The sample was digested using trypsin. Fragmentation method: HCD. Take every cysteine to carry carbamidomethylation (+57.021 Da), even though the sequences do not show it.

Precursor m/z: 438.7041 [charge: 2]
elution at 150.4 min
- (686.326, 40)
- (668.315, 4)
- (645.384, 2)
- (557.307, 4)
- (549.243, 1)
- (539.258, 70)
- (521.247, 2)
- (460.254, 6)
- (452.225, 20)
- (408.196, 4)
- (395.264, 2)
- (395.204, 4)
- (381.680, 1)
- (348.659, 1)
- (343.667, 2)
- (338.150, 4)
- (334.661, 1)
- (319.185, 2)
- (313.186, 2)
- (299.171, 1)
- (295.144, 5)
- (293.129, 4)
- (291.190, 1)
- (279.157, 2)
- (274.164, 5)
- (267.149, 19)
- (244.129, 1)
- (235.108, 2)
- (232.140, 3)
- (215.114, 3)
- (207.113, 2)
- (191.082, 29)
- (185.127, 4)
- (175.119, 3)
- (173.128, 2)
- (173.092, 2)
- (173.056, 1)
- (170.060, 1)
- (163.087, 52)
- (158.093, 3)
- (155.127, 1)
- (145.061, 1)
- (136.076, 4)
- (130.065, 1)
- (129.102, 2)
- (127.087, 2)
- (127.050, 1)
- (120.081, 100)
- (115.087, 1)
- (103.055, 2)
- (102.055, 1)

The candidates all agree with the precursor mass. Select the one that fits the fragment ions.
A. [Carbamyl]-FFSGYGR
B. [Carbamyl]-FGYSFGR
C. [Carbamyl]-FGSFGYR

Option A. Matched b and y ions stand at 9 for A, 5 for B and 5 for C.

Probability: 0.99
Fragment annotation: {"F immonium": 120.081, "y(5)": 539.258, "a(1)": 163.087, "y(6)": 686.326, "b(1)": 191.082, "y(4)": 452.225, "y(6)-H2O": 668.315, "b(2)": 338.150, "y(3)": 395.204, "Y immonium": 136.076, "y(1)-NH3": 158.093, "y(1)": 175.119, "y(2)-NH3": 215.114, "y(2)": 232.140, "y(5)-H2O": 521.247, "internal FS": 235.108, "y(6)²⁺": 343.667, "internal FS-CO": 207.113, "internal SG-H2O": 127.050, "y(6)-H2O²⁺": 334.661, "internal SG": 145.061}